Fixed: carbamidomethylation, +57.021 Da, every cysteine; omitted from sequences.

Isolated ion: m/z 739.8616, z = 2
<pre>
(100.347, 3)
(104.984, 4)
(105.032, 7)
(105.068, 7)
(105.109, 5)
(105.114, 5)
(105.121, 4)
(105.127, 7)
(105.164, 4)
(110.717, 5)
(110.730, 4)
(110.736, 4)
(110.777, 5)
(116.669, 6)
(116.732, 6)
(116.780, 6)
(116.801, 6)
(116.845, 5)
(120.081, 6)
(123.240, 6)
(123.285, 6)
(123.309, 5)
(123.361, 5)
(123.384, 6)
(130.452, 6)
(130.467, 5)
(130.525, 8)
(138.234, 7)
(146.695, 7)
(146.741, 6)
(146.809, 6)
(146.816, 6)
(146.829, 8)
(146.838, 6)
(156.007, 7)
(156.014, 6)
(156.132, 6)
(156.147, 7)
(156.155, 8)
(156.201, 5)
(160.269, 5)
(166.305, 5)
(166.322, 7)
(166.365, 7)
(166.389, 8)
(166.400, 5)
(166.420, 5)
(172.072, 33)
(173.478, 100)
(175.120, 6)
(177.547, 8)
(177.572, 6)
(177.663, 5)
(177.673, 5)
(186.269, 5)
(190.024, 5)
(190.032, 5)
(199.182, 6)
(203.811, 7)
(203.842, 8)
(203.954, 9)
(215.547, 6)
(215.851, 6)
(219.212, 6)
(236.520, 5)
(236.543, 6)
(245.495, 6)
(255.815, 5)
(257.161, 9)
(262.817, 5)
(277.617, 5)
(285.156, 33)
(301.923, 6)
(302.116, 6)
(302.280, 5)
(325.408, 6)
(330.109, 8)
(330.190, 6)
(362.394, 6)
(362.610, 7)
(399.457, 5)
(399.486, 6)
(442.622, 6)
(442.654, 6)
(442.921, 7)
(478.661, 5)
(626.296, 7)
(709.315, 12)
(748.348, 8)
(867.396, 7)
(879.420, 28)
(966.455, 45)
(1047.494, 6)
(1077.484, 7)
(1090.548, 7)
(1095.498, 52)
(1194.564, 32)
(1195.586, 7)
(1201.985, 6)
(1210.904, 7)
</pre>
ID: GNIVESGLCTLCR
Match probability: 99%
Other possibilities: none found
Molecular formula: C59H103N19O21S2
Calculated monoisotopic mass: 1477.7017 Da
Cleavages seen: 7 of 12
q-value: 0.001
Organism: Nitratidesulfovibrio vulgaris
Precursor neutral mass: 1477.709 Da
Stretches of unproven order: G1-N2, G7-L8, C9-C12
Fragment assignments:
172.07,b2
175.12,y1
257.16,a3
285.16,b3
709.32,y5
879.42,y7
966.46,y8
1077.48,y9-H2O
1095.50,y9
1194.56,y10

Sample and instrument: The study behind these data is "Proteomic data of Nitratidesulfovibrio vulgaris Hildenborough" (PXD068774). This one is from Nitratidesulfovibrio vulgaris str. Hildenborough. Sample conditions: strain: Hildenborough DSM 644; material: whole cell pellet; treatment: no sulfamethoxazole; dose: 0 µM; medium: hydrogen, acetate, sulfate; time: day 31, late stationary phase; extract: tryptic digest of crude extract. Digestion enzyme: trypsin. Peptides were fragmented with HCD and the spectra were recorded on Orbitrap Fusion.